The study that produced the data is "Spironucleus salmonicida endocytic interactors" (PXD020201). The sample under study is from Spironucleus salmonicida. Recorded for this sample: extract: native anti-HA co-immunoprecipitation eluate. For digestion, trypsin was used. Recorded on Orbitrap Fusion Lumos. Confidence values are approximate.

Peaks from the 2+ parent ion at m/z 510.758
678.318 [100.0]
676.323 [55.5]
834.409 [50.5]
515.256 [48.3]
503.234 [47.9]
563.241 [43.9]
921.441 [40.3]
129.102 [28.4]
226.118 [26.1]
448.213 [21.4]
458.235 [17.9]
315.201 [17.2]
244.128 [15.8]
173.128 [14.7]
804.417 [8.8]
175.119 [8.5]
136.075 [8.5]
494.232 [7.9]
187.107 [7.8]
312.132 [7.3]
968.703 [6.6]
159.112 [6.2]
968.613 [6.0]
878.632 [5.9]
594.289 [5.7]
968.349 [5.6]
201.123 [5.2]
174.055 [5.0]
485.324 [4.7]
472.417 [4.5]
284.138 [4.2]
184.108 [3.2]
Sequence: VSGVYGPGER (confidence 99%)
Modified residues: none; Chemical formula: C44H69N13O15; Matched intensity: 52%; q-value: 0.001; Protein's organism: Spironucleus salmonicida; Precursor neutral mass: 1019.501 Da; Residues whose order the peaks leave open: P7-E9
Assignments:
678.318 [100.0] "y6"
676.323 [55.5] "?"
834.409 [50.5] "y8"
515.256 [48.3] "y5"
503.234 [47.9] "?"
563.241 [43.9] "?"
921.441 [40.3] "y9"
129.102 [28.4] "?"
226.118 [26.1] "b3-H2O"
448.213 [21.4] "?"
458.235 [17.9] "y4"
315.201 [17.2] "?"
244.128 [15.8] "b3"
173.128 [14.7] "?"
804.417 [8.8] "?"
175.119 [8.5] "y1"
136.075 [8.5] "Imm-Y"
494.232 [7.9] "?"
187.107 [7.8] "b2"
312.132 [7.3] "?"
968.703 [6.6] "?"
159.112 [6.2] "a2"
968.613 [6.0] "?"
878.632 [5.9] "?"
594.289 [5.7] "?"
968.349 [5.6] "?"
201.123 [5.2] "?"
174.055 [5.0] "?"
485.324 [4.7] "?"
472.417 [4.5] "?"
284.138 [4.2] "?"
184.108 [3.2] "?"